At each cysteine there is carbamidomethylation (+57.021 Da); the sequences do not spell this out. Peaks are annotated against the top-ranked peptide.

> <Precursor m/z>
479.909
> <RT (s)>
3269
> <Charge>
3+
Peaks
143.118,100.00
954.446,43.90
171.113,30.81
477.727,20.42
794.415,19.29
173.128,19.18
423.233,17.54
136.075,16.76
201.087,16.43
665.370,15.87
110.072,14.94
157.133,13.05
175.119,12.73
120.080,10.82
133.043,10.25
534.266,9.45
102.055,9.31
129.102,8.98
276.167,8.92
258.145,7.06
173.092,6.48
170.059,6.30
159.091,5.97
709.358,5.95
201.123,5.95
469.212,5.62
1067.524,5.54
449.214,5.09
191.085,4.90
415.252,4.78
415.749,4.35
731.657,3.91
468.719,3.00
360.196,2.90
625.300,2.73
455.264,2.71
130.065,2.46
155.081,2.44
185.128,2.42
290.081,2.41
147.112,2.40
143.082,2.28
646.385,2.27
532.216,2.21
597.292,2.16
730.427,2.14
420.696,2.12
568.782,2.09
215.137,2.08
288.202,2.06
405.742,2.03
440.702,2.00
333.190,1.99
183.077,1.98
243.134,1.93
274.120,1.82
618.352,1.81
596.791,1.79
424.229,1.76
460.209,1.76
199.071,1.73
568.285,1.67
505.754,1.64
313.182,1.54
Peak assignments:
175.119 → y1
276.167 → y2
423.233 → y3
665.370 → y4
333.190 → y4^2+
794.415 → y5
954.446 → y6
477.727 → y6^2+
1067.524 → y7
534.266 → y7^2+
171.113 → b2
468.719 → y6-H2O^2+
469.212 → y6-NH3^2+
625.300 → y9-H2O^2+
143.118 → a2
157.133 → int. AI-CO
173.092 → int. EA-CO
183.077 → int. EA-H2O
185.128 → int. AI
201.087 → int. EA
215.137 → int. LE-CO
243.134 → int. LE
274.120 → int. IC
290.081 → int. CE
532.216 → int. CEK[+114.0429]
102.055 → imm E
120.080 → imm F
133.043 → imm C(cam)
ID: GLEAICEK[+114.0429]FTR
Certainty: almost certain
Intensity explained: 70%
Taxon: Mus musculus
Precursor neutral mass: 1436.705 Da

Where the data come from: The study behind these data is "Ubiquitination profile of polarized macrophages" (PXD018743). Source organism: Mus musculus. Conditions of this sample: material: macrophages; treatment: vehicle (PBS); extract: K-ε-GG ubiquitin remnant peptide enrichment. Peptides were produced with trypsin as the protease. The fragmentation method was HCD, and the measurements were made on Q Exactive.